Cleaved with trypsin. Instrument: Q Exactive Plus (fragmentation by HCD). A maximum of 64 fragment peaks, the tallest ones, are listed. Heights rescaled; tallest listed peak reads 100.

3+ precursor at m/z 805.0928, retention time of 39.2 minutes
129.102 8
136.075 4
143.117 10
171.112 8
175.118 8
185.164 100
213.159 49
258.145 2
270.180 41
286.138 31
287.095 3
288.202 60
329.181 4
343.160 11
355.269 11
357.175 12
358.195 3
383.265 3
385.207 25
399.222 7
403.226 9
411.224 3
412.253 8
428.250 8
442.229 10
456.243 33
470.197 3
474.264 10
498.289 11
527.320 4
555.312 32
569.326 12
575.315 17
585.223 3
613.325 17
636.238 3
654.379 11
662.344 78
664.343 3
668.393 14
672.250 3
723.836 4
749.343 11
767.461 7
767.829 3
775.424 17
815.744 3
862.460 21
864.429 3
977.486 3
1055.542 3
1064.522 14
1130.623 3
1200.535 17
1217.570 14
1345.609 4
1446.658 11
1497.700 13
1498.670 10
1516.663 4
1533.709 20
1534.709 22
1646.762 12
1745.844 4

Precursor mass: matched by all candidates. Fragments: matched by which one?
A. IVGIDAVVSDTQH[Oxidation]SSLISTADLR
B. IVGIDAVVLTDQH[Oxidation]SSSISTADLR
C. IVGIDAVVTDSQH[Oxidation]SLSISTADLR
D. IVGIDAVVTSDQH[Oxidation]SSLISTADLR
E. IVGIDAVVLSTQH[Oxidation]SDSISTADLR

E fits best. b and y ions matched in the spectrum: 15 for A, 17 for B, 16 for C, 15 for D and 22 for E.

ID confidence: high
Peak labels: a2 = 185.164, y6 = 662.344, y2 = 288.202, b2 = 213.159, b3 = 270.180, internal GID = 286.138, internal VGID = 385.207, y14 iso1 = 1534.709, y8 = 862.460, y14 = 1533.709, y5 = 575.315, y7 = 775.424, y11-NH3 = 1200.535, y10 = 1064.522, b7 = 668.393, y11 = 1217.570, internal GIDA = 357.175, b6 = 569.326, a4 = 355.269, b5 = 498.289, y13 = 1446.658, y4 = 474.264, internal GI-CO = 143.117, y3 = 403.226, y1 = 175.118, internal GI = 171.112, b8 = 767.461, internal IDAV = 399.222, y14-NH3 = 1516.663, y16 = 1745.844, y13^2 = 723.836, internal STQH[Oxidation] = 470.197, b4 = 383.265, y16-H2O^2 = 864.429, y9 = 977.486